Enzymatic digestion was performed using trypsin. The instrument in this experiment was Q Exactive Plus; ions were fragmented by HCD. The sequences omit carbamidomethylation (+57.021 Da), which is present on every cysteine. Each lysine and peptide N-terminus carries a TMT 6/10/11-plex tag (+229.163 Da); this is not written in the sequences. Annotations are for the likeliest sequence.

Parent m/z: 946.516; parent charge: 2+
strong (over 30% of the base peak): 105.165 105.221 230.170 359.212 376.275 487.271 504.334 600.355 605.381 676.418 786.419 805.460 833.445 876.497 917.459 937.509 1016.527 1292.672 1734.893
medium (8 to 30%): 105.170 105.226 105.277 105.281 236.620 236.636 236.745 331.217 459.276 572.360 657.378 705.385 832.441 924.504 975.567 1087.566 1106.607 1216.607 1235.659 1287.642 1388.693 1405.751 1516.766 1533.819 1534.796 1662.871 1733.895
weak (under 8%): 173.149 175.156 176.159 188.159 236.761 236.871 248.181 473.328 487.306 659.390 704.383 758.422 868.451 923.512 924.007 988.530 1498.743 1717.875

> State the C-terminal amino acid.
Lysine (K).

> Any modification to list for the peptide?
The answer is no.

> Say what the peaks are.
376.275 y1
504.334 y2
605.381 y3
676.418 y4
805.460 y5
876.497 y6
975.567 y7
1106.607 y8
1235.659 y9
1292.672 y10
1405.751 y11
1533.819 y12
359.212 b1
487.271 b2
600.355 b3
657.378 b4
786.419 b5
917.459 b6
1016.527 b7
1087.566 b8
1216.607 b9
1287.642 b10
1388.693 b11
487.306 y2-NH3
659.390 y4-NH3
1498.743 b12-H2O
331.217 a1
459.276 a2
572.360 a3
758.422 a5
988.530 a7
937.509 prec-H2O++
230.170 whole tag

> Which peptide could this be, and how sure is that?
EQLGEMVAEATQK [secure]